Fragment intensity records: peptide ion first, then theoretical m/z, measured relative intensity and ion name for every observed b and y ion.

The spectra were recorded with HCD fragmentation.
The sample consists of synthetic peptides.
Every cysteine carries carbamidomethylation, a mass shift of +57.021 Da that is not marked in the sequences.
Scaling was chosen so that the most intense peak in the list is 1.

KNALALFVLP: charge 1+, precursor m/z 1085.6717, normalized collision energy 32
[
116.071 0.03 [y1];
243.145 0.08 [b2];
314.182 0.16 [b3];
427.266 0.21 [b4];
498.303 0.37 [b5];
611.388 0.56 [b6];
758.456 0.63 [b7];
857.524 1.00 [b8];
970.608 0.70 [b9]
]

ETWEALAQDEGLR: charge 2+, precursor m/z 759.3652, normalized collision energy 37
[
175.119 0.24 [y1];
231.098 0.08 [b2];
288.203 0.04 [y2];
345.224 0.34 [y3];
417.177 0.10 [b3];
474.267 0.65 [y4];
546.219 0.02 [b4];
589.294 0.21 [y5];
717.353 0.31 [y6];
788.390 1.00 [y7];
901.474 0.81 [y8];
972.511 0.93 [y9];
1101.553 0.51 [y10];
1287.633 0.14 [y11]
]

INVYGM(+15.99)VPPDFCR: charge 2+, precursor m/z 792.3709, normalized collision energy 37
[
175.119 0.13 [y1];
228.134 1.00 [b2];
327.203 0.20 [b3];
335.150 0.07 [y2];
396.179 0.03 [y6^2+];
482.218 0.45 [y3];
597.245 0.06 [y4];
694.298 0.14 [y5];
791.350 0.97 [y6];
890.419 0.15 [y7];
1094.476 0.08 [y9];
1257.539 0.05 [y10]
]

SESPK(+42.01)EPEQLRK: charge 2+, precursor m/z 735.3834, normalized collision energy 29
[
147.113 0.01 [y1];
217.082 0.18 [b2];
303.214 0.03 [y2];
304.114 0.08 [b3];
416.298 0.03 [y3];
535.304 0.04 [y8^2+];
544.357 0.05 [y4];
571.272 0.04 [b5];
583.830 1.00 [y9^2+];
627.346 0.54 [y10^2+];
700.315 0.08 [b6];
770.452 0.60 [y6];
899.495 0.21 [y7];
1069.600 0.06 [y8];
1166.653 0.18 [y9];
1253.685 0.05 [y10]
]

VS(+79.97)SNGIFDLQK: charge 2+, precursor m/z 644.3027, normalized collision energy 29
[
147.113 0.36 [y1];
267.074 0.08 [b2];
275.171 0.16 [y2];
388.255 0.30 [y3];
503.282 0.35 [y4];
650.351 1.00 [y5];
763.435 0.19 [y6];
820.456 0.48 [y7];
934.499 0.24 [y8];
1021.531 0.13 [y9];
1188.530 0.06 [y10]
]

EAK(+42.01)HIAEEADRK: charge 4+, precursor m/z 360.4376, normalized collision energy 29
[
147.113 0.10 [y1];
152.111 1.00 [y2^2+];
201.087 0.37 [b2];
209.624 0.06 [y3^2+];
245.143 0.33 [y4^2+];
303.214 0.57 [y2];
309.664 0.13 [y5^2+];
311.171 0.09 [b5^2+];
346.690 0.01 [b6^2+];
356.853 0.16 [y9^3+];
371.193 0.02 [b3];
374.185 0.20 [y6^2+];
409.704 0.67 [y7^2+];
413.554 0.09 [y10^3+];
418.241 0.61 [y3];
437.233 0.04 [y11^3+];
466.246 0.14 [y8^2+];
489.278 0.82 [y4];
508.251 0.03 [b4];
534.775 0.15 [y9^2+];
618.321 0.78 [y5];
619.828 0.02 [y10^2+];
621.336 0.06 [b5];
692.373 0.02 [b6];
747.363 0.39 [y6];
818.400 0.28 [y7];
931.484 0.03 [y8]
]

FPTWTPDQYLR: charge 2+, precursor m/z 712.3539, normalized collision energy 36
[
175.119 0.16 [y1];
245.128 0.25 [b2];
288.203 0.04 [y2];
346.176 0.12 [b3];
396.206 0.09 [y6^2+];
446.730 0.02 [y7^2+];
451.266 0.05 [y3];
532.255 0.02 [b4];
579.325 0.57 [y4];
590.293 0.01 [y9^2+];
638.820 0.02 [y10^2+];
694.352 0.08 [y5];
791.405 1.00 [y6];
892.452 0.52 [y7];
1078.532 0.56 [y8];
1179.579 0.57 [y9];
1276.632 0.07 [y10]
]